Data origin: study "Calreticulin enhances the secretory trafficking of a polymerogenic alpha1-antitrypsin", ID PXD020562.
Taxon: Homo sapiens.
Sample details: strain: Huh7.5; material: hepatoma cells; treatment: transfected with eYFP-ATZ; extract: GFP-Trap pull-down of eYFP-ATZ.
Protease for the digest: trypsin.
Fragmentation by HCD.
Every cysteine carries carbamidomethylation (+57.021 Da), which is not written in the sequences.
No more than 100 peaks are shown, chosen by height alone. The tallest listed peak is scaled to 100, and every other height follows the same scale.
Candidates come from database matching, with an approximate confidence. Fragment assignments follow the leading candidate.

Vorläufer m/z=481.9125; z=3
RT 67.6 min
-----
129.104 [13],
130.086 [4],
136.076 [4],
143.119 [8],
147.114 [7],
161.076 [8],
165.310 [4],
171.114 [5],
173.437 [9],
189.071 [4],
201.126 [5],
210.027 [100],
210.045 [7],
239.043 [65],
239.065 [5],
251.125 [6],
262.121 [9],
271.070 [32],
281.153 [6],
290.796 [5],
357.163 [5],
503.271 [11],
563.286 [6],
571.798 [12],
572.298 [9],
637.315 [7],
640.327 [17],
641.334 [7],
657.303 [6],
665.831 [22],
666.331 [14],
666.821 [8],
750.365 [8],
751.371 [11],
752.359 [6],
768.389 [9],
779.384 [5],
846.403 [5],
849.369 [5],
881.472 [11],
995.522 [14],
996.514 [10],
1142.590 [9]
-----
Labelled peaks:
m/z 147.114: y1 +K
m/z 503.271: y3 +CK[+68.0262]
m/z 640.327: y4 +H
m/z 768.389: y5 +Q
m/z 881.472: y6 +I
m/z 995.522: y7 +N
m/z 1142.590: y8 +F
m/z 571.798: y8^2
m/z 637.315: y9^2 +M
m/z 665.831: y10^2 +G
m/z 171.114: b2 +LG
m/z 129.104: y1-H2O
m/z 130.086: y1-NH3
m/z 751.371: y5-NH3
m/z 563.286: y8-NH3^2
m/z 143.119: a2
m/z 572.298: y8^2 M+1
m/z 641.334: y4 M+1
m/z 666.331: y10^2 M+1
Potential peptides: {"LGMFNIQHCK[+68.0262]K": "90%"}
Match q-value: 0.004
Protein: Alpha-1-antitrypsin (SERPINA1, P01009)
Position in protein: 248-258
Observed mass: 1442.716 Da
Residues the ladder does not order: C9-K10